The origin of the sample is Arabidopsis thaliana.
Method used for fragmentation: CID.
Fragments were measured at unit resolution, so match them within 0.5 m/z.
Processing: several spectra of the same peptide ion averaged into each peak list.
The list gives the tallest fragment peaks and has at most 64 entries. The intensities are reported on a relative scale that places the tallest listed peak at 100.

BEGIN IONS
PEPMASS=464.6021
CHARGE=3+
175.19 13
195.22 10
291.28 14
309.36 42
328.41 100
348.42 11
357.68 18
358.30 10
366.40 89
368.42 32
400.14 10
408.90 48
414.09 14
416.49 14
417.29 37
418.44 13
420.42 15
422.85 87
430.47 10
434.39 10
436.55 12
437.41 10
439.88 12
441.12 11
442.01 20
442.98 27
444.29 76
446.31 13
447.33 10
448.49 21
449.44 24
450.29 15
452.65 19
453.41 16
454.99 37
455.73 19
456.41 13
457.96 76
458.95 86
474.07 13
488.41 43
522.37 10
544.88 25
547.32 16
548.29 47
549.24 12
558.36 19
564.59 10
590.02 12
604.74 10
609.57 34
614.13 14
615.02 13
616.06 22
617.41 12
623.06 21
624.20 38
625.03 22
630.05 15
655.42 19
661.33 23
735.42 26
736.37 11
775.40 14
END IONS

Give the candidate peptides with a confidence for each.
[iTRAQ4plex]-K[iTRAQ4plex]AENLMLER
Match confidence: 99%

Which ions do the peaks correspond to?
366.40 b4++; 422.85 b5++; 458.95 precursor-H2O+++; 548.29 y4; 309.36 b3++; 417.29 y3 or b1; 609.57 b8++; 544.88 b7++; 661.33 y5; 452.65 y7++; 775.40 y6; 175.19 y1; 617.41 b3; 549.24 y4 isotope